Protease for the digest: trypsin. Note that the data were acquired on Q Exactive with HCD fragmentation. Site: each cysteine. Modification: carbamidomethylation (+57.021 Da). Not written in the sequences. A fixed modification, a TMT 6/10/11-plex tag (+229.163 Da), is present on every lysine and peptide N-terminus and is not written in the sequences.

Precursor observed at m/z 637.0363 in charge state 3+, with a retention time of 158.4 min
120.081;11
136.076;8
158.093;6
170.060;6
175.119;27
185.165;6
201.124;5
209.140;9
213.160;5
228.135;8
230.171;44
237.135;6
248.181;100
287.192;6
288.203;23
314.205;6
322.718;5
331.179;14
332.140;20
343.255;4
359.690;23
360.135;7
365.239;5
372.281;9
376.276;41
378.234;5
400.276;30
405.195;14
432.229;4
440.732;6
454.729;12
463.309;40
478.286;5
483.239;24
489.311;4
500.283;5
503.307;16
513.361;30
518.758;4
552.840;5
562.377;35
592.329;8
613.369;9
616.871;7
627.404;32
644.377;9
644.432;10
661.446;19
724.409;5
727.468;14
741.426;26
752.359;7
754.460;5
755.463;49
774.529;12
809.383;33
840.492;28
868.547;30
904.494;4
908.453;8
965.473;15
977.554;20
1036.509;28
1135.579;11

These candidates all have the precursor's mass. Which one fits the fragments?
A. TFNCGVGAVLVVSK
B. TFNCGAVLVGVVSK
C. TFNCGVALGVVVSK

TFNCGVGAVLVVSK (A).

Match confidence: 99%
Identified fragments:
376.276 y1
463.309 y2
562.377 y3
661.446 y4
774.529 y5
478.286 b2
592.329 b3
752.359 b4
809.383 b5
908.453 b6
965.473 b7
1036.509 b8
1135.579 b9
228.135 internal VGA
120.081 imm. F
230.171 cleaved tag